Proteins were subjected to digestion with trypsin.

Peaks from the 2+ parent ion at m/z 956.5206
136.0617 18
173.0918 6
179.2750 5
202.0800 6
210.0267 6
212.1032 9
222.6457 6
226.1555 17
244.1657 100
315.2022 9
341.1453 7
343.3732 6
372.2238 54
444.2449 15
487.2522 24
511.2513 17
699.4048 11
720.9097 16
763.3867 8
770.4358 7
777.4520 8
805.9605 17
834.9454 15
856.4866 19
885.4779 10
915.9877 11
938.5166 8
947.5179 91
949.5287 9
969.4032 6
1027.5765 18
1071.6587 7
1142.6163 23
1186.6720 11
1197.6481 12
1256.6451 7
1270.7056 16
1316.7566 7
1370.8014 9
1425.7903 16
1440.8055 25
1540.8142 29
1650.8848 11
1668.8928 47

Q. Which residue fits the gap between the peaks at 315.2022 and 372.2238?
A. The difference is 57.0216, which corresponds to glycine (G), residue mass 57.0215.

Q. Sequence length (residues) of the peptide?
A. The peptide has 19 residues.

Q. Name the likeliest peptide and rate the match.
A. EATGLGLKDAKELVDGAPK
Certainty: 0.99

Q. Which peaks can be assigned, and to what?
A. 173.0918 [a2+], 226.1555 [y2-H2O+], 244.1657 [y2+], 315.2022 [y3+], 341.1453 [b4-H2O+], 372.2238 [y4+], 487.2522 [y5+], 511.2513 [b6-H2O+], 699.4048 [y7+], 720.9097 [y14++], 770.4358 [b8+], 777.4520 [y15++], 805.9605 [y16++], 834.9454 [b17++], 856.4866 [y17++], 885.4779 [b9+], 938.5166 [y9-H2O+], 947.5179 [parent-H2O++], 1027.5765 [y10+], 1142.6163 [y11+], 1270.7056 [y12+], 1425.7903 [b14+], 1440.8055 [y14+], 1540.8142 [b15+], 1650.8848 [b17-H2O+], 1668.8928 [b17+]